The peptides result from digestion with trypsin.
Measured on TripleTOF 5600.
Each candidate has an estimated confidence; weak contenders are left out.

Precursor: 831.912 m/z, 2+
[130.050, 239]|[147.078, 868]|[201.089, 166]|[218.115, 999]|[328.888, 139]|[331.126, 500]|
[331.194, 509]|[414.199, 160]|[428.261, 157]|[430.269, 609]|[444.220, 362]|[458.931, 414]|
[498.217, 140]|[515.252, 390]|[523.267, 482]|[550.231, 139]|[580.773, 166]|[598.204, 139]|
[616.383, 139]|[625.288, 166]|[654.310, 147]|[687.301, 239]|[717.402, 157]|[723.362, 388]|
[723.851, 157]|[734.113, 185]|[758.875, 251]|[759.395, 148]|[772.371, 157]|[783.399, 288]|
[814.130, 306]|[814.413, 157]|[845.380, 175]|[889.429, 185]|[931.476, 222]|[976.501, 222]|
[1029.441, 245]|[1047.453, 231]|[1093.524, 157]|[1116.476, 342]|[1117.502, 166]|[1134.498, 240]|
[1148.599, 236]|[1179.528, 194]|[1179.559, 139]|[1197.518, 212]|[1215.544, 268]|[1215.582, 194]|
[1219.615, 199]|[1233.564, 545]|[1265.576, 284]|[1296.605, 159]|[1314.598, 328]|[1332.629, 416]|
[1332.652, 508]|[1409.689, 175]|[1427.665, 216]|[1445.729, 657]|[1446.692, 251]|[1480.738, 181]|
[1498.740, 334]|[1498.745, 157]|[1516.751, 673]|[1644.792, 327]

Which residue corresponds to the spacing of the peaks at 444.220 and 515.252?
Peak-to-peak difference 71.032; matches alanine (A), residue mass 71.037.

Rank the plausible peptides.
- TNDLAGDGTTTSVVLAQ, probability 0.99

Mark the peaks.
130.050: y(1)-NH3+
147.078: y(1)+
201.089: y(2)-NH3+
218.115: y(2)+
331.126: b(3)+
331.194: y(3)+
414.199: internal NDLA
430.269: y(4)+
444.220: b(4)+
498.217: b(5)-NH3+
515.252: b(5)+
687.301: b(7)+
717.402: y(7)+
845.380: b(9)+
1029.441: b(11)-H2O+
1047.453: b(11)+
1116.476: b(12)-H2O+
1134.498: b(12)+
1148.599: y(12)+
1215.544: b(13)-H2O+
1219.615: y(13)+
1233.564: b(13)+
1314.598: b(14)-H2O+
1332.629: b(14)+
1445.729: b(15)+
1498.740: b(16)-H2O+
1516.751: b(16)+

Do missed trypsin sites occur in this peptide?
None present.